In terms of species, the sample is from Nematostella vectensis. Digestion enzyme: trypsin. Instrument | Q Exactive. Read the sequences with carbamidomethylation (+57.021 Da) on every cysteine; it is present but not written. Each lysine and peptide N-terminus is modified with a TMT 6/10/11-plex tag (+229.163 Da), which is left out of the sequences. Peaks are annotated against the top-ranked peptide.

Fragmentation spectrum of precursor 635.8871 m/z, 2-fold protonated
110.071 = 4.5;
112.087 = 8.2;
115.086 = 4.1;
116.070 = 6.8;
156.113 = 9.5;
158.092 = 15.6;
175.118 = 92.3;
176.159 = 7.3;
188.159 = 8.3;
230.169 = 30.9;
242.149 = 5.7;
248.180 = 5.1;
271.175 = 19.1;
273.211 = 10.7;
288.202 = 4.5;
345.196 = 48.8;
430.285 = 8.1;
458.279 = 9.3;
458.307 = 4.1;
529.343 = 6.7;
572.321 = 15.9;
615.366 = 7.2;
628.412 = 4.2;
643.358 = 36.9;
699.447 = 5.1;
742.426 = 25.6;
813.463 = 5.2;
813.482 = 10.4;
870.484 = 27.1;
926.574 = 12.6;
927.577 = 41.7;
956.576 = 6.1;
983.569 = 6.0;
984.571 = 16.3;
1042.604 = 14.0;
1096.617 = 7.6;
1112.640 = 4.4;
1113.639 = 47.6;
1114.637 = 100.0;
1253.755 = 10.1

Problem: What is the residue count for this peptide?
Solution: It has 10 residues.

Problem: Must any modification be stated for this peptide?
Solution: No.

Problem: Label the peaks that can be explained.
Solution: 175.118 (y1+), 288.202 (y2+), 458.307 (y4+), 529.343 (y5+), 628.412 (y6+), 699.447 (y7+), 926.574 (y9+), 345.196 (b1+), 458.279 (b2+), 572.321 (b3+), 643.358 (b4+), 742.426 (b5+), 813.463 (b6+), 870.484 (b7+), 983.569 (b8+), 158.092 (y1-NH3+), 271.175 (y2-NH3+), 430.285 (a2+), 615.366 (a4+), 242.149 (internal-AVA), 112.087 (Imm-R-NH3), 230.169 (intact tag)

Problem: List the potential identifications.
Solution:
#1 DINAVAGLLR - 0.99

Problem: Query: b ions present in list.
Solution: b1, b2, b3, b4, b5, b6, b7 and b8.

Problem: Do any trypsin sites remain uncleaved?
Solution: None.

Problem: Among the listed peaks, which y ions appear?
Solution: y1, y2, y4, y5, y6, y7 and y9.

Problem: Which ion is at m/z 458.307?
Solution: What appears at m/z 458.307 is y4+, namely the last 4 residues (GLLR), charge 1+.